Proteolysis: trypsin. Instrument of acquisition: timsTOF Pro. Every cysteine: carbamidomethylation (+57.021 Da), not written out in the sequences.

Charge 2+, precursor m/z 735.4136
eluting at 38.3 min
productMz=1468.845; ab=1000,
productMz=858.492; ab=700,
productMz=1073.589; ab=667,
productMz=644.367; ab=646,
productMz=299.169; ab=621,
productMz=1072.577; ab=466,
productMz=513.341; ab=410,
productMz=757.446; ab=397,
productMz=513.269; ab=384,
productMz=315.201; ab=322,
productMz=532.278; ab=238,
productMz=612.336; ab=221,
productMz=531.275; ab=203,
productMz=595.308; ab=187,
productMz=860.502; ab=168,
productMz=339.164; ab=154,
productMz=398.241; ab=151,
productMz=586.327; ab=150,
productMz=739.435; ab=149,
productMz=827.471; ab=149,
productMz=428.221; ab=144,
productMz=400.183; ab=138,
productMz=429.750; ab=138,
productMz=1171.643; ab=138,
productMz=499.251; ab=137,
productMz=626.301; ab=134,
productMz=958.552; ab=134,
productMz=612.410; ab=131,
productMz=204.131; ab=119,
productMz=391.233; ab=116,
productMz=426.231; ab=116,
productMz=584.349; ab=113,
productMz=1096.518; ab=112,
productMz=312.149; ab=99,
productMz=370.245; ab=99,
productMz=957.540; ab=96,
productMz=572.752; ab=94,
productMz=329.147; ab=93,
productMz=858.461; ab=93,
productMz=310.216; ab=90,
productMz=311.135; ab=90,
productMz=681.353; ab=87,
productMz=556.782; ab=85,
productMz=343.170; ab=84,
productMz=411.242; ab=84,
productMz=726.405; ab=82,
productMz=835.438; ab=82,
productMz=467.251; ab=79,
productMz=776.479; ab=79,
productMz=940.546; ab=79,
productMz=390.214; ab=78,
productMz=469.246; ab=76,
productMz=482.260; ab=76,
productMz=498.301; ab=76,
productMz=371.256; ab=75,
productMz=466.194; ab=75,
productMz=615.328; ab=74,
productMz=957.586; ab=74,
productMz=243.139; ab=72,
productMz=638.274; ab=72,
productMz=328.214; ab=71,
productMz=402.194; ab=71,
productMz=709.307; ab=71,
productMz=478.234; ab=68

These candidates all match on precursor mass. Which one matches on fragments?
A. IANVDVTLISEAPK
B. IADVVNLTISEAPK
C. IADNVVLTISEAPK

A
Ion matches (b and y): 13 for A, 7 for B and 7 for C.

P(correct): 99%
Fragment matches:
315.201 y3
531.275 y5
644.367 y6
757.446 y7
858.492 y8
429.750 y8 2+
1072.577 y10
1171.643 y11
586.327 y11 2+
299.169 b3
398.241 b4
513.269 b5
612.336 b6
426.231 y4-H2O
739.435 y7-H2O
940.546 y9-NH3
595.308 b6-NH3
370.245 a4
726.405 prec-H2O 2+
329.147 int. NVD
400.183 int. ANVD